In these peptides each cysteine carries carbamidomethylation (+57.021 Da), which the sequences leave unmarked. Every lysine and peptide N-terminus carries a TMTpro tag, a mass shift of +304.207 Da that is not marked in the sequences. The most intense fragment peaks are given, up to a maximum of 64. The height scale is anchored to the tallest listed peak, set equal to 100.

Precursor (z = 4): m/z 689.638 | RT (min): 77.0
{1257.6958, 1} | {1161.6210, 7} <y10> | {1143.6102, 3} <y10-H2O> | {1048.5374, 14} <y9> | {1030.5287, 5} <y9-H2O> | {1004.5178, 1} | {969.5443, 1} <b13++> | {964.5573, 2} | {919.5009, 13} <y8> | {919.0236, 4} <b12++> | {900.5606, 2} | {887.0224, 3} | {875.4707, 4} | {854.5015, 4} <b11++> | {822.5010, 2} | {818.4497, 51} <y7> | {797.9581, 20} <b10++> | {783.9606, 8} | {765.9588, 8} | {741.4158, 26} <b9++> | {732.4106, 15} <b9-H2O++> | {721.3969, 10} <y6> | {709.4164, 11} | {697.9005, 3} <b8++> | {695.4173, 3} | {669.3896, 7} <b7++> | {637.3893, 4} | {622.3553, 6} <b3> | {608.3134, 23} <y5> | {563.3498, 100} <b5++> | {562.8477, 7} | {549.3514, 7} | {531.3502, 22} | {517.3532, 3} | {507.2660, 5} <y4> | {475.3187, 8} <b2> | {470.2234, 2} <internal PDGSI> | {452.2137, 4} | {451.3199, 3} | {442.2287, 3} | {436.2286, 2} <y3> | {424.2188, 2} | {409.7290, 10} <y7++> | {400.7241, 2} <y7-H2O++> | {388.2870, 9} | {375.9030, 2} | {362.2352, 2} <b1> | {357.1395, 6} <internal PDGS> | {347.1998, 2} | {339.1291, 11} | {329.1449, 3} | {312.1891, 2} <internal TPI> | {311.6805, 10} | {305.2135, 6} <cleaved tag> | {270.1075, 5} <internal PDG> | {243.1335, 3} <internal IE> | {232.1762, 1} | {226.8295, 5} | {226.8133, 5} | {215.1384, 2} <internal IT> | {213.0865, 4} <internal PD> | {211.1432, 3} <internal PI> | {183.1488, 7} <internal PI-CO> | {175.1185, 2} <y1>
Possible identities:
1. GLM[Oxidation]AKPDGSIIETPITANFR (prob. 99%)
Formula: C110[13C]14H205N27[15N]4O36S
Explained intensity: 72%
Observed mass: 2754.523 Da
Order not shown by the fragments: A4-K5, P6-D7, N18-F19

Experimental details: enzyme=trypsin. The instrument was Orbitrap Fusion Lumos.